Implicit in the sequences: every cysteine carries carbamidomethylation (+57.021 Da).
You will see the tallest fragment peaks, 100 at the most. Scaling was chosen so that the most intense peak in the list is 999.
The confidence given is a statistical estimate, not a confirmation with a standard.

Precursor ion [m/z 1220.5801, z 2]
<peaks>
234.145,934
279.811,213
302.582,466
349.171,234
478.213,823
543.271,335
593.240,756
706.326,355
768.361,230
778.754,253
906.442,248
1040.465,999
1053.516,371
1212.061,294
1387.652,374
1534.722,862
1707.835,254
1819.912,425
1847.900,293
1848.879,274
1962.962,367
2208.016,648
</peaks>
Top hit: GTPMRPGPMDAYLFSLIDEDSK
Confidence: highly likely
Monoisotopic mass: 2439.1450 Da
Intensity explained: 72%
Source protein: glucan endo-1,3-beta-D-glucosidase (KK1_038103, A0A151RD42)
Species: Cajanus cajan
Order not fixed by the main ion series: G1-R5, P6-D10, A11-L13, S15-L16, S21-K22
Peaks accounted for:
234.145 y2 +SK
349.171 y3 +D
478.213 y4 +E
593.240 y5 +D
706.326 y6 +I
906.442 y8 +SL
1053.516 y9 +F
543.271 b5
1040.465 b10
1387.652 b13 +AYL
1534.722 b14 +F
1847.900 b17 +SLI
1962.962 b18 +D
1212.061 p-17^2

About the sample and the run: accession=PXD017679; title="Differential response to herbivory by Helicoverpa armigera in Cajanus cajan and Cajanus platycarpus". The sample was obtained from Cajanus cajan. Recorded for this sample: material: leaf. Digested with trypsin. Mass spectrometer: Q Exactive HF.